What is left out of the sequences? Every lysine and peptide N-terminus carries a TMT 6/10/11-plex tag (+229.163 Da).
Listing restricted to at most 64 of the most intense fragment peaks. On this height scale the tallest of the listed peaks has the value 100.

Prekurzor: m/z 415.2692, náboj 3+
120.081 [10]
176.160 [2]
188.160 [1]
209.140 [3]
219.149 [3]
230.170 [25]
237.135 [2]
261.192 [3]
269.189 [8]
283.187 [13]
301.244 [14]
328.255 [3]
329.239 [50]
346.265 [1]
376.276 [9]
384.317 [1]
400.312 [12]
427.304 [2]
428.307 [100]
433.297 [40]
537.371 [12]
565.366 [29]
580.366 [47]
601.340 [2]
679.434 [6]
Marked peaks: y1 +K at 376.28, y2 +G at 433.30, y3 +F at 580.37, y4 +V at 679.43, b1 +V at 329.24, b2 +V at 428.31, b3 +H at 565.37, b3^2 at 283.19, a1 at 301.24, a2 at 400.31, a3 at 537.37, int(VH-CO) at 209.14, int(VH) at 237.14, Imm-F at 120.08, tag ion at 230.17
Suggested sequence: VVHVFGK, probability 99%
Explained intensity: 94%
Backbone bonds with an ion: 6 of 6
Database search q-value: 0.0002
Protein match: Axotactin (axo, M9PE65)
Location: 313-319
Taxon: Drosophila melanogaster
Neutral mass: 1242.786 Da

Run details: The sample is from Drosophila melanogaster. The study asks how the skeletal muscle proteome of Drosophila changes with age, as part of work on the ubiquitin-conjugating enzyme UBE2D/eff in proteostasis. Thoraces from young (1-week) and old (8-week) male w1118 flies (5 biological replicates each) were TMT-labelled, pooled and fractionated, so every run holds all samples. Digestion protease: trypsin. The measurements used Orbitrap Fusion as the mass spectrometer and HCD for fragmentation.